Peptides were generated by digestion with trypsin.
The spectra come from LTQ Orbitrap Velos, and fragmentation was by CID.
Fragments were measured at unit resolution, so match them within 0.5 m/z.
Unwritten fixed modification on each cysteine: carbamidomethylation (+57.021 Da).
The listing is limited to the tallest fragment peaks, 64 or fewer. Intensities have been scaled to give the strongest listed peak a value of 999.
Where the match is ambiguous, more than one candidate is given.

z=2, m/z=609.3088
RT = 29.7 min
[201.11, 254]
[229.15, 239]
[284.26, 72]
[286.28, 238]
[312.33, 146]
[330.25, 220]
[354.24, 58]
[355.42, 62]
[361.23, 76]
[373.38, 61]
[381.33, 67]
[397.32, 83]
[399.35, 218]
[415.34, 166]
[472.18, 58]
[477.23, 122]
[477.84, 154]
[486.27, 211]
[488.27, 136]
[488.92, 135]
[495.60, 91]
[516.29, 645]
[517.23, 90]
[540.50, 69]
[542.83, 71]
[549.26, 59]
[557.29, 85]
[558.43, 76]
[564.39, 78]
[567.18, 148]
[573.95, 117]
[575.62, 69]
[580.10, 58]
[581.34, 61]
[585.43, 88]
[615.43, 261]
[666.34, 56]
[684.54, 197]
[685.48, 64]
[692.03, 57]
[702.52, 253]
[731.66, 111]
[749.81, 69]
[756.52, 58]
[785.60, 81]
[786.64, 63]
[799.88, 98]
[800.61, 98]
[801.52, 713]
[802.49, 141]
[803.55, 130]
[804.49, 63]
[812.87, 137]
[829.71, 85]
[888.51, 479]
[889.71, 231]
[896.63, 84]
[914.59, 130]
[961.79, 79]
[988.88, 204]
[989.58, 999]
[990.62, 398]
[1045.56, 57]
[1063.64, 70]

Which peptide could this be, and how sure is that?
DLTSWVTEMK(+8.01)
Match confidence: 99%

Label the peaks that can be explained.
mz,ion
229.15,b2
286.28,y2
312.33,b3-18
330.25,b3
397.32,y3-18
399.35,b4-18
415.34,y3
495.60,y8(2+)
516.29,y4
517.23,y4 13C
542.83,y9-18(2+)
585.43,b5-18
615.43,y5
702.52,b6
801.52,y6
802.49,y6 13C
888.51,y7
914.59,b8-18
989.58,y8
990.62,y8 13C
1045.56,b9-18
1063.64,b9

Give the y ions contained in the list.
y2, y3, y4, y5, y6, y7 and y8.

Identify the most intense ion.
m/z 989.58 is identified as y8, representing the last 8 residues (TSWVTEMK), charge 1+.

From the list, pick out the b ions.
b2, b3, b6 and b9.

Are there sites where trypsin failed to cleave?
The peptide contains none.